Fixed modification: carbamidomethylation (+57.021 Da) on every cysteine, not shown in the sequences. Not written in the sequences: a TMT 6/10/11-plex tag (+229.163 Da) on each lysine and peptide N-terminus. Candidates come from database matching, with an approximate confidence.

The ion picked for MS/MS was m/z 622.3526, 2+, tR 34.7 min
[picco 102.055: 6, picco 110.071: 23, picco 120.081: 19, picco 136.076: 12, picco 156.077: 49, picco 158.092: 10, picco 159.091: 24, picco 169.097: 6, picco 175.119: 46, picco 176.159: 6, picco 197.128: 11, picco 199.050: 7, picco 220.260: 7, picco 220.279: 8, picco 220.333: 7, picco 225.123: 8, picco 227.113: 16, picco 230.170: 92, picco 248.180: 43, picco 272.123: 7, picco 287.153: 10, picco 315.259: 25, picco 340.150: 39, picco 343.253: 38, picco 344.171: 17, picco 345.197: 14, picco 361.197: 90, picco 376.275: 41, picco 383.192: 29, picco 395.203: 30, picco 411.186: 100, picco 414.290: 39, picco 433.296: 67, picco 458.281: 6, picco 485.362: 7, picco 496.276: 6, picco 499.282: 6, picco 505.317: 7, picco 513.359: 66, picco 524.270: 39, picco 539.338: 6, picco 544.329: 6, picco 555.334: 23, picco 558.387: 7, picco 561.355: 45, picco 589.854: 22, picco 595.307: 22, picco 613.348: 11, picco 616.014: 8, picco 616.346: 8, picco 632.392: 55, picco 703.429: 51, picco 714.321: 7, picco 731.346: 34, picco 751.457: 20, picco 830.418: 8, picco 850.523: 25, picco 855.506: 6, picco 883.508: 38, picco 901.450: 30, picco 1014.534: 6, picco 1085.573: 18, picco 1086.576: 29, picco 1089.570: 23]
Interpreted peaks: 102.055 = immonium E, 158.092 = y1-NH3, 159.091 = immonium W, 175.119 = y1, 230.170 = tag ion, 315.259 = a1, 343.253 = b1, 344.171 = y2-NH3, 361.197 = y2, 414.290 = b2, 485.362 = a3, 513.359 = b3, 613.348 = p-H2O++, 714.321 = y6-NH3, 731.346 = y6, 830.418 = y7, 855.506 = a7, 883.508 = b7, 901.450 = y8
Candidate: IAVPSGEWR, probability 99%
Mods: only the fixed ones
Chemical formula: C54[13C]4H91N14[15N]O15
Theoretical neutral mass: 1242.6924 Da
Error: -1.4 ppm
Matched intensity: 37%
Order not fixed by the main ion series: P4-E7

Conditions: Sampled organism(s): Oceanidesulfovibrio marinus. Sample details: run type: fraction series; strain: CS1; material: cells. Enzyme: trypsin. Acquisition details: instrument Q Exactive Plus, fragmentation HCD.